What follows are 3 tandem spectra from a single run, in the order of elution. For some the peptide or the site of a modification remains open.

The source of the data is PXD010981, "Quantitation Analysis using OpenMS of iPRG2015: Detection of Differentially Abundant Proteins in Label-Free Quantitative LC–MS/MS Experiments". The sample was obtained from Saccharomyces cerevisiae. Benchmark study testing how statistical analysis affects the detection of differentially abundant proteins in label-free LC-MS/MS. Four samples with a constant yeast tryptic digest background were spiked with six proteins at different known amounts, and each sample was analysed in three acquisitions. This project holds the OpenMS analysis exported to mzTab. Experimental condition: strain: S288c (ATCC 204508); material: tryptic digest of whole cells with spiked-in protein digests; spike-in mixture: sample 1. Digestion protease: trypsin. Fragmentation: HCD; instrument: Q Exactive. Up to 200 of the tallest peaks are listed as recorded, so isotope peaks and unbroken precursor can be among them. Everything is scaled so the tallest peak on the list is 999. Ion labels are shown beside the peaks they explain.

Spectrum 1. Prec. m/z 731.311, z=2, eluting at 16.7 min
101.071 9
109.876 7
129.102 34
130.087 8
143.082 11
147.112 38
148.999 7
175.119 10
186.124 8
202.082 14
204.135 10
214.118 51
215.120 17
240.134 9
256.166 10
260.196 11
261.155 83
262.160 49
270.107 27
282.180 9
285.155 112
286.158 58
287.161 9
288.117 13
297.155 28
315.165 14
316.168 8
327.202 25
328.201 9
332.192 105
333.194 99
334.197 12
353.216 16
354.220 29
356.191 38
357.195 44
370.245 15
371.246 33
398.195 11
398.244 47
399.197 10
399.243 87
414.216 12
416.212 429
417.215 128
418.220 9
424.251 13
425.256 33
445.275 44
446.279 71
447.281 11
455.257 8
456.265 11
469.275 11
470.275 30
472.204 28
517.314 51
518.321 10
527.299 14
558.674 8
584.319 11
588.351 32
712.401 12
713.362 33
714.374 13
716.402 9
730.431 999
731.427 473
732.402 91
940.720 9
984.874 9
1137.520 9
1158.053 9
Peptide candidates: none found

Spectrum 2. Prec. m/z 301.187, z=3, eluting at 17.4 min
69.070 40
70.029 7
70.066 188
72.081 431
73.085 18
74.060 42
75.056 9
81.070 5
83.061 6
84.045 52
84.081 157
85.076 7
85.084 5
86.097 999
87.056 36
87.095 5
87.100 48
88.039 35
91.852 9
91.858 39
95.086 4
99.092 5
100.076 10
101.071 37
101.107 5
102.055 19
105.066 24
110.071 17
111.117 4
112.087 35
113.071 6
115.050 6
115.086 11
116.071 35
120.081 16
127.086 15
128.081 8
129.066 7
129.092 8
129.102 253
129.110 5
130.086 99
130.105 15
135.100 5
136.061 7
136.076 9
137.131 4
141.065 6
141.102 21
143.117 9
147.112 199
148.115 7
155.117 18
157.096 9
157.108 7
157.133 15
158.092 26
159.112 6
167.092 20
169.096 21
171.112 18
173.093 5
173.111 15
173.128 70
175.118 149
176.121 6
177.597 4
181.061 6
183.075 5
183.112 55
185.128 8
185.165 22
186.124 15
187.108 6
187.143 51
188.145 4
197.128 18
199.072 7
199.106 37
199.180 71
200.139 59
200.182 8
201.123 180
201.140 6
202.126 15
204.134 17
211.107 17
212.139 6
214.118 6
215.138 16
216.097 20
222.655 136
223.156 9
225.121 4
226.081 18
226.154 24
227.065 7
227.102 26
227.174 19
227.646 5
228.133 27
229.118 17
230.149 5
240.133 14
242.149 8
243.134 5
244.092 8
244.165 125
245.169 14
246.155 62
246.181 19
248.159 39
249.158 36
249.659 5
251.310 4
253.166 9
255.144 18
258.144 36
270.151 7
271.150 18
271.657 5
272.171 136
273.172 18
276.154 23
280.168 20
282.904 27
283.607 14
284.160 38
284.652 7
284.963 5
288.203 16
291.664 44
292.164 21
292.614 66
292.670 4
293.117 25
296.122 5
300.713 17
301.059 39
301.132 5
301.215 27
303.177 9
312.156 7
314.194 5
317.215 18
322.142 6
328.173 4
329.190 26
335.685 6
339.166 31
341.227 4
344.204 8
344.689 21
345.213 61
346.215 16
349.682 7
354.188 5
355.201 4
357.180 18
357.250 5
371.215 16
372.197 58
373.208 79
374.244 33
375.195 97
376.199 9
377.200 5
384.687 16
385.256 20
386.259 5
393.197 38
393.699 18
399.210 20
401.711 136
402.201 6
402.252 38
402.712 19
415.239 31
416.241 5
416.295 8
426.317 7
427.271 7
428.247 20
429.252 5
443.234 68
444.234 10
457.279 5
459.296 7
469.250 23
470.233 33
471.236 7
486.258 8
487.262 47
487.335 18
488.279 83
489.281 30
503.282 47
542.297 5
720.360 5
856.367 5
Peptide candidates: no confident match

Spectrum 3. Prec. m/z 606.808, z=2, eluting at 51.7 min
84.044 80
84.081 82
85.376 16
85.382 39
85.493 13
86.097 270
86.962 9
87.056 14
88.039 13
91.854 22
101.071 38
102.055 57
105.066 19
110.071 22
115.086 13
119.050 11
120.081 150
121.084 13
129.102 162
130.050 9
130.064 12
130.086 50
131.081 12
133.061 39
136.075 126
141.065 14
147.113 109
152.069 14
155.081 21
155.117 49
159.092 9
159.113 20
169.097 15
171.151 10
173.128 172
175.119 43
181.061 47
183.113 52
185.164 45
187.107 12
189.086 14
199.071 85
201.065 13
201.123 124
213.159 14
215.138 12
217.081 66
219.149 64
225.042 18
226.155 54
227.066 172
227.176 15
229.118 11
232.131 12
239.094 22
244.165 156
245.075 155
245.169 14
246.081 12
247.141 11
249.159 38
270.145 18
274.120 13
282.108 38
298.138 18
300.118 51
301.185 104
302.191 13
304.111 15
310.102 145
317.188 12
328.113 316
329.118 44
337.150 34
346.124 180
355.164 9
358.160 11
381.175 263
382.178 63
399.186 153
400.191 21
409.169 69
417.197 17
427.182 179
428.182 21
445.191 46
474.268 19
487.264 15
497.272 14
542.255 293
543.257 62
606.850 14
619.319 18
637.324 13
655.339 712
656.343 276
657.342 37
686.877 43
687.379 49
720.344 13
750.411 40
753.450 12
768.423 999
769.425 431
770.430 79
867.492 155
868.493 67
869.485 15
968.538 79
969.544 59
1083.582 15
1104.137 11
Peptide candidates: no confident match